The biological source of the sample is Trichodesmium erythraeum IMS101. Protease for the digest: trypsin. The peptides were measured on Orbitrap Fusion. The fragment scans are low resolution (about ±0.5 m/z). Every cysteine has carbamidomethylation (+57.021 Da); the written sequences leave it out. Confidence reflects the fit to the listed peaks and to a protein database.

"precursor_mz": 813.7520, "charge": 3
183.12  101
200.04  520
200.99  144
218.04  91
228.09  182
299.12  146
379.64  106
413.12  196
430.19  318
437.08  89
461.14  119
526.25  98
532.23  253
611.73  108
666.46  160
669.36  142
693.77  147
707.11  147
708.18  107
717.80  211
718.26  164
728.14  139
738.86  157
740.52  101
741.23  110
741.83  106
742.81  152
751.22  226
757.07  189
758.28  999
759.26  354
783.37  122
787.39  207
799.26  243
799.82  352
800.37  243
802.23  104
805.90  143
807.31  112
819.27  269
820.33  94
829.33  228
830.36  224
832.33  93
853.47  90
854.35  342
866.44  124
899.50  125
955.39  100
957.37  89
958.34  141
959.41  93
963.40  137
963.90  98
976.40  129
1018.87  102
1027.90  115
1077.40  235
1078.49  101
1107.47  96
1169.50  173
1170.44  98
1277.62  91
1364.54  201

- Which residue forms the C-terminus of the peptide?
  That is arginine (R).

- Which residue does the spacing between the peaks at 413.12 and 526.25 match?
  Subtraction gives 113.13, which matches the residue mass of leucine or isoleucine (L/I) (113.08).

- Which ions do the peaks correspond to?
  758.28 [y7], 200.04 [a2], 759.26 [y7 isotope], 532.23 [y5], 1077.40 [y10], 829.33 [y8], 1364.54 [y13], 413.12 [b4], 228.09 [b2], 299.12 [b3], 805.90 [b16++], 976.40 [y9], 461.14 [y4], 741.23 [y7-NH3], 379.64 [y7++], 1078.49 [y10 isotope], 526.25 [b5], 832.33 [b17-H2O++], 1277.62 [y12], 957.37 [y19++]

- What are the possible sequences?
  {"NIANIIGGGHQSSLTFAPEAGTQR": "very strong"}

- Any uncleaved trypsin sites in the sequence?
  Count: 0.

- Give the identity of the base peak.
  The m/z 758.28 peak is y7, meaning the last 7 residues (PEAGTQR), charge 1+.

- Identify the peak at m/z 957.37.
  m/z 957.37 = y19++; the last 19 residues (IGGGHQSSLTFAPEAGTQR), charge 2+.

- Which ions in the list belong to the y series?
  y4, y5, y7, y8, y9, y10, y12, y13 and y19.